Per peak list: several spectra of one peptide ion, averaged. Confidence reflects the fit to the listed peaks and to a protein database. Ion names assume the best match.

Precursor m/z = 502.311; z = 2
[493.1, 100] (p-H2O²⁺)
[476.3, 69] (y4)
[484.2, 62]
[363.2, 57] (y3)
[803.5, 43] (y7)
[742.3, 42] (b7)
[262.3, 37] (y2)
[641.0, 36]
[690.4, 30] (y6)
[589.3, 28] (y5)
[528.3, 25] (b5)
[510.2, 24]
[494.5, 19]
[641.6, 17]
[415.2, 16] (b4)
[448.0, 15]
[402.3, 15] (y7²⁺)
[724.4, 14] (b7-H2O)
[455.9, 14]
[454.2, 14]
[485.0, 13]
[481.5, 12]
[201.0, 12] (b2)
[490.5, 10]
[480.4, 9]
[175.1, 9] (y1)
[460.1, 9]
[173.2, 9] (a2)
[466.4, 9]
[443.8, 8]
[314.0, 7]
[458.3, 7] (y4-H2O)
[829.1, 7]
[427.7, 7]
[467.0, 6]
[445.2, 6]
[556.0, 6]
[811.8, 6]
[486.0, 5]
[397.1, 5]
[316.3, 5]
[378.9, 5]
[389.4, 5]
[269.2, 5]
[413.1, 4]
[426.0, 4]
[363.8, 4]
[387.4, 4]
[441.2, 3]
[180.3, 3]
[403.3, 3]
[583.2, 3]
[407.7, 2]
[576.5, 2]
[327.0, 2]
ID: SILTLLTSR - 0.99
Intensity explained: 57% | Backbone bonds with an ion: 7 of 8 | Species: Homo sapiens

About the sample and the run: The sample is from Homo sapiens. These are CID spectra. MS2 resolution: low (0.5 m/z tolerance).